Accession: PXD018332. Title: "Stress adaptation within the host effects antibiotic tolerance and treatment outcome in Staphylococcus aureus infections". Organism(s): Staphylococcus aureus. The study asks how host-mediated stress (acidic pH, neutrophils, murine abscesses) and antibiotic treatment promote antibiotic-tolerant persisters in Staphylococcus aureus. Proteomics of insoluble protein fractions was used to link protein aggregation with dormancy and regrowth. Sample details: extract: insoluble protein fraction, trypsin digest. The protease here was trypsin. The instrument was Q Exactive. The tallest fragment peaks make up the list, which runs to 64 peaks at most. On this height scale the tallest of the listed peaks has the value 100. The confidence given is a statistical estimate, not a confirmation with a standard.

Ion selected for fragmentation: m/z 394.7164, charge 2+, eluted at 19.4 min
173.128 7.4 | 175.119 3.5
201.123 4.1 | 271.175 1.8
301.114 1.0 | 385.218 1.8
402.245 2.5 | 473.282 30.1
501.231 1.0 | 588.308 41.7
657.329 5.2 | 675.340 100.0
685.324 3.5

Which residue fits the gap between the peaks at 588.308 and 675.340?
The gap equals 87.032 and corresponds to serine (S), which has a residue mass of 87.032.

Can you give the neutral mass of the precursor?
(m/z − 1.00728) × 2 = 787.418 Da.

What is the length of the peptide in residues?
Length: 7 residues.

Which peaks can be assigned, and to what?
y1 at 175.119; y5 at 588.308; y6 at 675.340; b2 at 201.123; b5 at 501.231; y2-NH3 at 271.175; y6-H2O at 657.329; a2 at 173.128; int. NDA at 301.114

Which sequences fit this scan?
ISNDAIR (probable) / ISDNAIR (unlikely)

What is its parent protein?
FemC, factor involved in methicillin resistance / Glutamine synthetase repressor (femC, A0A8G2M7I5), residues 2 to 8 (not unique: other genes encoding it, 2).

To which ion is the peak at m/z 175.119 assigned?
The peak at m/z 175.119 is assigned to y1, which represents the last residue (R), charge 1+.

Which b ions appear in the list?
b2 and b5.

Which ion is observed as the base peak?
Identity of m/z 675.340: y6 - the last 6 residues (SNDAIR), charge 1+.